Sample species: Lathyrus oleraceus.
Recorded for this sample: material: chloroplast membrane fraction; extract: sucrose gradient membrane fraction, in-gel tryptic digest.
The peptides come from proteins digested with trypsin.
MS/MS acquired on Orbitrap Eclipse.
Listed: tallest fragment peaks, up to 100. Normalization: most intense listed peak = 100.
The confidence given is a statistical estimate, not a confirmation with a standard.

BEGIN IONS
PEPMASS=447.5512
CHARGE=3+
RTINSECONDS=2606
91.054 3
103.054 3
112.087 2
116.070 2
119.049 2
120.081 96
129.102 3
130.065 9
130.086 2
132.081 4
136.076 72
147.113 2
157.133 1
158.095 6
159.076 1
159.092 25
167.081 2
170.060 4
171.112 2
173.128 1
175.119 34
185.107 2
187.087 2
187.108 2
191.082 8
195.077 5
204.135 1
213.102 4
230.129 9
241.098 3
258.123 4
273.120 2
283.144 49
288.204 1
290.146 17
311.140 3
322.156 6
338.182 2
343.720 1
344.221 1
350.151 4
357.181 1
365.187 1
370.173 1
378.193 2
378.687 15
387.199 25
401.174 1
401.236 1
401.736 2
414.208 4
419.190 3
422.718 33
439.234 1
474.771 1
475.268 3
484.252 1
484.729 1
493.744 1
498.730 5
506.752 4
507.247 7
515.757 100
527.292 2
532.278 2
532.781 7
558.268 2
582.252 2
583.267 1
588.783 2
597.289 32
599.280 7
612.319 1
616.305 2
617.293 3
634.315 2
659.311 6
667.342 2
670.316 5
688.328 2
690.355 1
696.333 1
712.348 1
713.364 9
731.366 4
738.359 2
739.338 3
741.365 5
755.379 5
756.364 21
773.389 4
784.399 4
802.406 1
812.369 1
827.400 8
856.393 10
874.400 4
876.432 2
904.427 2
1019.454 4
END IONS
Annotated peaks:
y1: 175.119
y2: 290.146
y3: 419.190
y6: 773.389
y6^2: 387.199
y7^2: 422.718
y8^2: 515.757
y9^2: 597.289
b2: 311.140
y1-17: 158.095
y2-17: 273.120
y3-18: 401.174
y4-17: 558.268
y5-17: 659.311
y6-18: 755.379
y6-17: 756.364
y6-18^2: 378.193
y6-17^2: 378.687
y7-17: 827.400
y7-17^2: 414.208
y8-18^2: 506.752
y8-17^2: 507.247
a2: 283.144
internal-WA-28: 230.129
internal-WA: 258.123
internal-YW-28: 322.156
internal-YW: 350.151
internal-PTRE: 484.252
internal-PTRED: 599.280
imm R-17: 112.087
imm F: 120.081
imm Y: 136.076
imm W: 159.092
Top candidate: FYWAPTREDR
Confidence: secure
Elemental formula: C62H85N17O17
Calculated mass: 1339.6309 Da
Mass error: +0.6 ppm
Explained intensity: 77%
Backbone bonds with an ion: 7 of 9
Measured neutral mass: 1339.632 Da